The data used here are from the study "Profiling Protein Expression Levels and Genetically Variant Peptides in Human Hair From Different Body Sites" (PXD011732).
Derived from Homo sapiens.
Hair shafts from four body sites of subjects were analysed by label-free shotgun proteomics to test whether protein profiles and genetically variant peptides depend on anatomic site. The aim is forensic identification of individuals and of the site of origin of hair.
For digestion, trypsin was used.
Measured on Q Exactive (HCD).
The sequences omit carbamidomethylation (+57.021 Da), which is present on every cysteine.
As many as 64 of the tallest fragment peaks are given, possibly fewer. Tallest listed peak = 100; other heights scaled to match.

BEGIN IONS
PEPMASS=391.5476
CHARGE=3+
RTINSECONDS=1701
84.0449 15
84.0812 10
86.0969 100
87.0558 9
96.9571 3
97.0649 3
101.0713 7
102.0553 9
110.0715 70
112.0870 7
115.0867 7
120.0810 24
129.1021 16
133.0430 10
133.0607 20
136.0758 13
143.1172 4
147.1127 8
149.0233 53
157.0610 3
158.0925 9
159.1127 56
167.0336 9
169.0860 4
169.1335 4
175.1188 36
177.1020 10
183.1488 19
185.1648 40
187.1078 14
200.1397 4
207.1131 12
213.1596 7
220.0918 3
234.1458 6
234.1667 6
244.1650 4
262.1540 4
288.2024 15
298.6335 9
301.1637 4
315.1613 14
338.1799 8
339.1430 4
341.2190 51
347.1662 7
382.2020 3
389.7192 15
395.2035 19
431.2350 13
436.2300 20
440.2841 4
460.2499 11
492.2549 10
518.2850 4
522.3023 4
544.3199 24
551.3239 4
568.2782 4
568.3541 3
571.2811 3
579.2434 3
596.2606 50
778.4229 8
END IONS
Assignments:
84.0449  imm(Q-NH3)
86.0969  imm(L/I)
101.0713  imm(Q)
110.0715  imm(H)
112.0870  imm(R-NH3)
158.0925  y1-NH3
175.1188  y1
315.1613  b6(2+)
389.7192  y6(2+)
395.2035  b4
431.2350  y3
492.2549  b5
518.2850  y9(2+)
544.3199  y4
Candidate: HGSLPHLQQR
Probability correct: 99%
PTMs: none; Molecular formula: C50H81N19O14; Calculated monoisotopic mass: 1171.6210 Da; Intensity explained: 36%; Protein match: V-set and immunoglobulin domain-containing protein 8 (VSIG8, P0DPA2); Residues: 87-96; Order not fixed by the main ion series: G2-L4